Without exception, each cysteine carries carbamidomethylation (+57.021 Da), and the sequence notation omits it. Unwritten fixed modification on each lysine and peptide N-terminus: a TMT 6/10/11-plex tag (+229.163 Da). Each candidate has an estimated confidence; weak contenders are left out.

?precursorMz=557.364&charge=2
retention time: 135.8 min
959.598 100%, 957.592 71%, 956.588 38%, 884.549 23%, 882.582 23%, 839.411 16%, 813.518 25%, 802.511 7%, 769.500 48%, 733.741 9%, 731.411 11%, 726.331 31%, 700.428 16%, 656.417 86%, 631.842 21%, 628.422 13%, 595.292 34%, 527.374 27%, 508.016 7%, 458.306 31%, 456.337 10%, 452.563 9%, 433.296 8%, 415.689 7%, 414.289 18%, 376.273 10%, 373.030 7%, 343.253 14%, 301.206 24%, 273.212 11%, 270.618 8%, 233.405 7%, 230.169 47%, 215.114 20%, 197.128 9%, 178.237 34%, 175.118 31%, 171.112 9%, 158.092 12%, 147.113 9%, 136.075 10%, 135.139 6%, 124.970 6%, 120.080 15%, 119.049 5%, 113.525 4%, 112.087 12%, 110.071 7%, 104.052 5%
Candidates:
- ALLEILGR, fairly high, 95%
Modifications: only the fixed ones | Elemental formula: C48[13C]4H93N12[15N]O13 | Calculated monoisotopic mass: 1112.7120 Da | Intensity explained: 44% | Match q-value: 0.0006 | Measured neutral mass: 1112.713 Da | Order not fixed by the main ion series: none
Ion assignments:
112.087,R-NH3 immonium
158.092,y1-NH3
175.118,y1
215.114,y2-NH3
230.169,whole tag
273.212,a1
301.206,b1
414.289,b2
458.306,y4
527.374,b3
628.422,a4
656.417,b4
700.428,y6
769.500,b5
813.518,y7
882.582,b6

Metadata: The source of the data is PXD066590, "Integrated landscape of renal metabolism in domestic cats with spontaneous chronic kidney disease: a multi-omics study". Species sampled: Felis catus. Experimental condition: material: kidney medulla. Proteins were proteolysed with trypsin. The peptides were measured on Orbitrap Fusion Lumos.